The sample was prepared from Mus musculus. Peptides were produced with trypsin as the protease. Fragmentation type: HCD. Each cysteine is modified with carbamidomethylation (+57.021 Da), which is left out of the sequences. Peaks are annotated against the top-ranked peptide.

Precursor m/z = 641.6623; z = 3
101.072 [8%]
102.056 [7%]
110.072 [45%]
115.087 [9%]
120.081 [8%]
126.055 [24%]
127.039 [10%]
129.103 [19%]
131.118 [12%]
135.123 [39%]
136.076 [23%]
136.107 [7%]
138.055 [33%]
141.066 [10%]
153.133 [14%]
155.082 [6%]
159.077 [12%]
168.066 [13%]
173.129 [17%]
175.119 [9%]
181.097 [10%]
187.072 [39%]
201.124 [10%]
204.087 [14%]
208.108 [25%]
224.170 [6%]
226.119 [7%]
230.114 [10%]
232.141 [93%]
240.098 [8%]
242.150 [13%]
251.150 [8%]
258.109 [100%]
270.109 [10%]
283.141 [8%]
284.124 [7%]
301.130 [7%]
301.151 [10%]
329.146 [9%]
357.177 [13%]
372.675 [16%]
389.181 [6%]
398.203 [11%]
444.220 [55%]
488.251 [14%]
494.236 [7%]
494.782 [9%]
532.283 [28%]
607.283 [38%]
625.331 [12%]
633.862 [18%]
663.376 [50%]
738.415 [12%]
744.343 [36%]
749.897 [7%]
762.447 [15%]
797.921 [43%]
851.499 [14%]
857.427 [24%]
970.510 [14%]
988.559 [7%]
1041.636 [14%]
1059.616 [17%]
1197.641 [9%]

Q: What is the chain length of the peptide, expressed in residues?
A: 18 residues long.

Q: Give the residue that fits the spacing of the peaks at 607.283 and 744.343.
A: Gap 137.060: histidine (H), residue mass 137.059.

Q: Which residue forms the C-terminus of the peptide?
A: Arginine [R].

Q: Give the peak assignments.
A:
y1	175.119
y2	232.141
y4	444.220
y5	607.283
y6	744.343
y6(2+)	372.675
y7	857.427
y8	970.510
y10	1197.641
y11(2+)	663.376
y14(2+)	797.921
b2	187.072
b3	258.109
b4	329.146
b3-H2O	240.098
a2	159.077
a3	230.114
a4	301.151
int(PG)	155.082
int(APG)	226.119
int(LH)	251.150
int(PGD)	270.109
int(HY)	301.130
int(PGDK)	398.203
int(PGDKNL)	625.331
immonium H	110.072
immonium Y	136.076

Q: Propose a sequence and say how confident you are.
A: {"ADAAPGDKNLLLHYPDGR": "99%"}

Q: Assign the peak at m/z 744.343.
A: The signal at m/z 744.343 corresponds to y6, namely the last 6 residues (HYPDGR), charge 1+.

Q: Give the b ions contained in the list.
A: b2, b3 and b4.

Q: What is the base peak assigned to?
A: The peak at m/z 258.109 belongs to b3, i.e. the first 3 residues (ADA), charge 1+.